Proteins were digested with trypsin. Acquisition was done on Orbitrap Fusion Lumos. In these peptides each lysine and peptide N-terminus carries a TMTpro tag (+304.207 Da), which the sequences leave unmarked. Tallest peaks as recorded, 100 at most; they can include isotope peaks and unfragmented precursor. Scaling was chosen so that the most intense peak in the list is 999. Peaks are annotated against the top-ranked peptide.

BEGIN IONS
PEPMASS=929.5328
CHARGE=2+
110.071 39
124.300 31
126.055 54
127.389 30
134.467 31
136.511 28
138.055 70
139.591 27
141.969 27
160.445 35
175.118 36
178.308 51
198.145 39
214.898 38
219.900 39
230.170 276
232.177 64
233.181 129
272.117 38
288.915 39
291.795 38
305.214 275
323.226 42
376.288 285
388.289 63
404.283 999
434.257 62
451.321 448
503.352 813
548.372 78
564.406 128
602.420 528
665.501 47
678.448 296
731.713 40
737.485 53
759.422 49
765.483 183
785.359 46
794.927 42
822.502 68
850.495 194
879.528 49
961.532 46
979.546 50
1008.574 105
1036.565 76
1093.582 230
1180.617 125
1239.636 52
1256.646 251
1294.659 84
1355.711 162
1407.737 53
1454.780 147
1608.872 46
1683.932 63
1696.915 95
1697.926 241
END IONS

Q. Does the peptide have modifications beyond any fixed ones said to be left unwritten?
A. The answer is no.

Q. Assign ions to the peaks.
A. [(451.32, "y1"), (564.41, "y2"), (678.45, "y3"), (850.50, "y5"), (979.55, "y6"), (1036.57, "y7"), (1093.58, "y8"), (1256.65, "y9"), (1355.71, "y10"), (1454.78, "y11"), (404.28, "b1"), (503.35, "b2"), (602.42, "b3"), (765.48, "b4"), (822.50, "b5"), (879.53, "b6"), (1008.57, "b7"), (1180.62, "b9"), (1294.66, "b10"), (1407.74, "b11"), (961.53, "y6-H2O"), (376.29, "a1"), (737.49, "a4"), (305.21, "cleaved tag")]

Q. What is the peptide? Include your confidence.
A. VVVYGGEGDNLK [99%]